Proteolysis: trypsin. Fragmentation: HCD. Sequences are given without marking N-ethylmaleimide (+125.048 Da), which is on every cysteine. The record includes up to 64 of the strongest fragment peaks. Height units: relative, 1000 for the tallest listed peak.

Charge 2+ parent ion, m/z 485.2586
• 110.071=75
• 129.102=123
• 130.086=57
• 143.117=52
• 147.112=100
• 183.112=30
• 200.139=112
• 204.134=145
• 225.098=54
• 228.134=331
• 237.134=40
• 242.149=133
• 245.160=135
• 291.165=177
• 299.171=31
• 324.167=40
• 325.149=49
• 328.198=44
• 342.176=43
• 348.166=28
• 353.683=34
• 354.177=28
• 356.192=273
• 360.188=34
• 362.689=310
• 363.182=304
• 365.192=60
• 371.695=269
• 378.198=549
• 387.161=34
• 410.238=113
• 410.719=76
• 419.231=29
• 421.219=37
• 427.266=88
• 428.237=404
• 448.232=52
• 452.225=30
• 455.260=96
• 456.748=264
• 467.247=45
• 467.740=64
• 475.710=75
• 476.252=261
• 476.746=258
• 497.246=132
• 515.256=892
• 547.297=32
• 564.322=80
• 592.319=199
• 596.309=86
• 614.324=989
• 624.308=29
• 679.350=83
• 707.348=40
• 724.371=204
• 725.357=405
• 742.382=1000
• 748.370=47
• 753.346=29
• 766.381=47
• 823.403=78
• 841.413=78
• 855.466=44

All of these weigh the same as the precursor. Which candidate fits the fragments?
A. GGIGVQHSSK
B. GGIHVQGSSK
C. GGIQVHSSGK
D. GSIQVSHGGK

C, that is, GGIQVHSSGK. Count of matched b and y ions: 8 for A, 11 for B, 18 for C and 5 for D.

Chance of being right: 99%
What each peak is:
* 147.112 = y1
* 204.134 = y2
* 291.165 = y3
* 378.198 = y4
* 515.256 = y5
* 614.324 = y6
* 742.382 = y7
* 371.695 = y7^2+
* 855.466 = y8
* 428.237 = y8^2+
* 456.748 = y9^2+
* 228.134 = b3
* 356.192 = b4
* 455.260 = b5
* 592.319 = b6
* 679.350 = b7
* 766.381 = b8
* 823.403 = b9
* 129.102 = y1-H2O
* 130.086 = y1-NH3
* 360.188 = y4-H2O
* 497.246 = y5-H2O
* 596.309 = y6-H2O
* 724.371 = y7-H2O
* 725.357 = y7-NH3
* 362.689 = y7-H2O^2+
* 363.182 = y7-NH3^2+
* 419.231 = y8-H2O^2+
* 448.232 = y9-NH3^2+
* 748.370 = b8-H2O
* 200.139 = a3
* 328.198 = a4
* 427.266 = a5
* 564.322 = a6
* 476.252 = parent-H2O^2+
* 476.746 = parent-NH3^2+
* 225.098 = internal-HS
* 237.134 = internal-VH
* 242.149 = internal-IQ
* 299.171 = internal-GIQ
* 324.167 = internal-VHS
* 365.192 = internal-QVH
* 452.225 = internal-QVHS
* 110.071 = imm(H)